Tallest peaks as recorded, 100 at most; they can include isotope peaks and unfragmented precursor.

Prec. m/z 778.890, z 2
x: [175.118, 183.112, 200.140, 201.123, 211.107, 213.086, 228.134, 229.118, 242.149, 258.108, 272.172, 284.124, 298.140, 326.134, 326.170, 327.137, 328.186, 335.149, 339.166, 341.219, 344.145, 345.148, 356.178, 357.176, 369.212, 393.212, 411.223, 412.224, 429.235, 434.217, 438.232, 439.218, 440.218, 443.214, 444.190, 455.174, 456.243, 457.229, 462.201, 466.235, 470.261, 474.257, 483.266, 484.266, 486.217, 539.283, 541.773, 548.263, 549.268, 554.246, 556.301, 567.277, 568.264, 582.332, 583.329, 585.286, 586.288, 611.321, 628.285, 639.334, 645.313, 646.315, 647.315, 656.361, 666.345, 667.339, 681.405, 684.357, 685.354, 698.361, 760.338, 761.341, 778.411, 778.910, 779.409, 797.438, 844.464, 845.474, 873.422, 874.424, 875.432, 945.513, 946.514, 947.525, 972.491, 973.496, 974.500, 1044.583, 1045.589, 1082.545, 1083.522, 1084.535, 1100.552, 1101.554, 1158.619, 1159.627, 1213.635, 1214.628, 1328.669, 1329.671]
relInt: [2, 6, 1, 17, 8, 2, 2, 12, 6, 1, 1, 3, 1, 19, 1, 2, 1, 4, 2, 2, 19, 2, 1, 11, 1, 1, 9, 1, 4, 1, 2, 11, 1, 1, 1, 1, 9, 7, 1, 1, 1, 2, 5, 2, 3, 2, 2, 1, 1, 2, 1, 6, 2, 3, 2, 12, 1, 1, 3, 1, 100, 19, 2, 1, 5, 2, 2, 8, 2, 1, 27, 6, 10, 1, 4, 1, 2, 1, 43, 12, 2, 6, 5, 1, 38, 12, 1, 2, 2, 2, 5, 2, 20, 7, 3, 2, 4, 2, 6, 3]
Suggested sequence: EVDLQVIDPNVC(cam)R (prob. 0.99)
Theoretical neutral mass: 1555.7664 Da | Protein's organism: Nezara viridula | Precursor neutral mass: 1555.765 Da
Peak assignments: 175.118 (y1); 335.149 (y2); 434.217 (y3); 548.263 (y4); 645.313 (y5); 760.338 (y6); 873.422 (y7); 972.491 (y8); 1100.552 (y9); 1213.635 (y10); 1328.669 (y11); 229.118 (b2); 344.145 (b3); 457.229 (b4); 585.286 (b5); 684.357 (b6); 797.438 (b7); 628.285 (y5-NH3); 1082.545 (y9-H2O); 1083.522 (y9-NH3); 541.773 (y9-H2O(2+)); 211.107 (b2-H2O); 326.134 (b3-H2O); 439.218 (b4-H2O); 567.277 (b5-H2O); 568.264 (b5-NH3); 666.345 (b6-H2O); 201.123 (a2); 429.235 (a4); 656.361 (a6); 200.140 (internal QV-CO); 213.086 (internal DP); 228.134 (internal QV); 242.149 (internal LQ); 326.170 (internal IDP); 328.186 (internal VDL); 341.219 (internal LQV); 357.176 (internal DLQ); 456.243 (internal VDLQ); 327.137 (b3-H2O isotope); 345.148 (b3 isotope); 440.218 (b4-H2O isotope); 586.288 (b5 isotope); 646.315 (y5 isotope); 647.315 (y5 2nd isotope); 685.354 (b6 isotope); 761.341 (y6 isotope); 874.424 (y7 isotope); 875.432 (y7 2nd isotope); 973.496 (y8 isotope); 974.500 (y8 2nd isotope); 1101.554 (y9 isotope); 1214.628 (y10 isotope); 1329.671 (y11 isotope)

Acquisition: Material from Nezara viridula was analysed. The peptides come from proteins digested with trypsin. The measurements were made on Q Exactive Plus.